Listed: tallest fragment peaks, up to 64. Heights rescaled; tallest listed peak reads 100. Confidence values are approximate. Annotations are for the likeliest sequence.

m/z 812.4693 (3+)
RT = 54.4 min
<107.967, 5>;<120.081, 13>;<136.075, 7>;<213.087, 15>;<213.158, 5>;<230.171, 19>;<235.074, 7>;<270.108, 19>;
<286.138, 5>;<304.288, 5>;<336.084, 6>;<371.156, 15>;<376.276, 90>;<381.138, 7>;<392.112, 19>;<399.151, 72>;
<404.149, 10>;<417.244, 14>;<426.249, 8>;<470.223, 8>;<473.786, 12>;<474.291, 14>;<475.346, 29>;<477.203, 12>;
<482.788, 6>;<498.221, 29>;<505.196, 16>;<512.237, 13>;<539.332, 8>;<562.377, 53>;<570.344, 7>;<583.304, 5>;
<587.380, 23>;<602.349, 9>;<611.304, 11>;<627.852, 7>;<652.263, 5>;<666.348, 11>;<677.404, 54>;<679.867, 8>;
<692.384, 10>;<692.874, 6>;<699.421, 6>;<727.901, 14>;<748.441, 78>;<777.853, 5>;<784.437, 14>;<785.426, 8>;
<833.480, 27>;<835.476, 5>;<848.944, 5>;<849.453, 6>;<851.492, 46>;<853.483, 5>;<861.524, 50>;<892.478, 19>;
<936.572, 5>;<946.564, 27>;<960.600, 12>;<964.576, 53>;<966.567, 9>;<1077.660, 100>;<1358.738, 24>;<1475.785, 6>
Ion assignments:
- 1077.660: b7
- 376.276: y1
- 748.441: y5
- 399.151: int(PDGE)
- 677.404: y4
- 562.377: y3
- 964.576: b6
- 861.524: y6
- 851.492: b5
- 498.221: int(PDGEV)
- 475.346: y2
- 833.480: b5-H2O
- 946.564: b6-H2O
- 1358.738: y11
- 587.380: b3
- 230.171: intact tag
- 270.108: int(PDG)
- 213.087: int(PD)
- 784.437: y13-NH3(2+)
- 727.901: y12-NH3(2+)
- 474.291: b2
- 960.600: y7
- 611.304: int(PDGEVI)
- 679.867: y11(2+)
- 136.075: Y immonium
- 213.158: int(VI)
- 286.138: int(GEV)
Candidate: [TMT6plex]-MLIYTILPDGEVIADSVK[TMT6plex]
Chance of being right: 0.99
Alternatives: none close
Mods: a TMT 6/10/11-plex tag on the N-terminus and a TMT 6/10/11-plex tag on K18; Molecular formula: C106[13C]8H189N21[15N]2O32S; Order taken from the database: M1-L2, Y4-T5, P8-E11

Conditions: Origin (species): Rattus norvegicus. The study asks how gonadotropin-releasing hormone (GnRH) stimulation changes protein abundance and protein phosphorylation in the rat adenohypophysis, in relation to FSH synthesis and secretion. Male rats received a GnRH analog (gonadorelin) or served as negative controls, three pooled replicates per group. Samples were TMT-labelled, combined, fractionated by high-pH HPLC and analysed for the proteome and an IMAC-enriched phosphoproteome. Sample conditions: material: adenohypophysis; multiplexed conditions: negative control and GnRH (gonadorelin) treated. Protease for the digest: trypsin. Measured on Q Exactive HF (HCD).